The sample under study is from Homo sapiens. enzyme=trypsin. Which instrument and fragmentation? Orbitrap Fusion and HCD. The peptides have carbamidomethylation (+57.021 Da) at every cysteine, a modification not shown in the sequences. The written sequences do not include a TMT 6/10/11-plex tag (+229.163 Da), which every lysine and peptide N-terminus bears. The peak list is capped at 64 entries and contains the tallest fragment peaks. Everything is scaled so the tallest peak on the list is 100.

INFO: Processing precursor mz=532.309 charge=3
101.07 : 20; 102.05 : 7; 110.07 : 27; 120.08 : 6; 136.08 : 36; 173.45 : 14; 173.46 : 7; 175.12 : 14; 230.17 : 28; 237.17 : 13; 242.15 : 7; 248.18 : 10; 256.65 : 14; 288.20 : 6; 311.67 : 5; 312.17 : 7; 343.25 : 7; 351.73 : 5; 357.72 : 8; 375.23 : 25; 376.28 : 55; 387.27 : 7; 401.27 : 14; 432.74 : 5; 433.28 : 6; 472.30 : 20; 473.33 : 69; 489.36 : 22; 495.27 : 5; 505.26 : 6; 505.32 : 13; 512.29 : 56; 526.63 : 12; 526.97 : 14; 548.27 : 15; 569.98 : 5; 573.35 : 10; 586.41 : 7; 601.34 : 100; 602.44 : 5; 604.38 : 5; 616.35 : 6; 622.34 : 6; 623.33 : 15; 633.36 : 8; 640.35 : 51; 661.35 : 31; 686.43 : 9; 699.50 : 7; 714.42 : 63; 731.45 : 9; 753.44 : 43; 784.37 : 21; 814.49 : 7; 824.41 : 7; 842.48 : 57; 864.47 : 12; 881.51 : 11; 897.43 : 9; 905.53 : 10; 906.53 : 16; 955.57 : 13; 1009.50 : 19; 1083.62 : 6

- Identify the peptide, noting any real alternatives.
  LEELQLQHSLR (99%)

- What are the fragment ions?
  {"Q immonium": 101.07, "E immonium": 102.05, "H immonium": 110.07, "y1": 175.12, "tag ion": 230.17, "int. LQ": 242.15, "y4++": 256.65, "y2": 288.20, "y5-H2O++": 311.67, "y5-NH3++": 312.17, "b1": 343.25, "y3": 375.23, "y7-NH3++": 432.74, "b2": 472.30, "y4-NH3": 495.27, "y4": 512.29, "prec-NH3+++": 526.63, "prec-NH3+++ iso1": 526.97, "a3": 573.35, "b3": 601.34, "y5-H2O": 622.34, "y5-NH3": 623.33, "y5": 640.35, "a4": 686.43, "b4": 714.42, "y6": 753.44, "a5": 814.49, "b5": 842.48, "y7-NH3": 864.47, "b6": 955.57, "b7": 1083.62}